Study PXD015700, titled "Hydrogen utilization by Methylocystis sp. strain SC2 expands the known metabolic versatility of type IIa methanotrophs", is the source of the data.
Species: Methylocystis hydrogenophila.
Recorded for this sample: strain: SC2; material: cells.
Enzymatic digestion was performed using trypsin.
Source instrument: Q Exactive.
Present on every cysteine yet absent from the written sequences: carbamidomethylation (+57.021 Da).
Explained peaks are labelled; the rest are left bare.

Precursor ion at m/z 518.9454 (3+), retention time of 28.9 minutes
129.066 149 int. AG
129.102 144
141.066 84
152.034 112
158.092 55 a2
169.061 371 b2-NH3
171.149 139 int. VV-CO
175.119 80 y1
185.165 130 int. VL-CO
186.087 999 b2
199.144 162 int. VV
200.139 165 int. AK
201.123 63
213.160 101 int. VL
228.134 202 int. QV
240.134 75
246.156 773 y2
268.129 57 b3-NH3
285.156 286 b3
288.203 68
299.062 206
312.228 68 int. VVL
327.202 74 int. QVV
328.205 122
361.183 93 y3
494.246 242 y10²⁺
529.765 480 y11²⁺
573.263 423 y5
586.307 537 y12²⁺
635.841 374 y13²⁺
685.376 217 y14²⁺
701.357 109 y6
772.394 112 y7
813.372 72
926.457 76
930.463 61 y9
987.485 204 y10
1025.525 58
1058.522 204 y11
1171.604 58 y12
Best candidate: GQVVLAGGTAKPDDAR - 99%
Monoisotopic mass: 1553.8162 Da
Error: -1.2 ppm
Share of listed intensity explained: 87%
Bond coverage: 12 of 15
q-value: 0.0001
Observed mass: 1553.814 Da
Residues whose order the peaks leave open: G1-Q2, G8-T9, P12-D13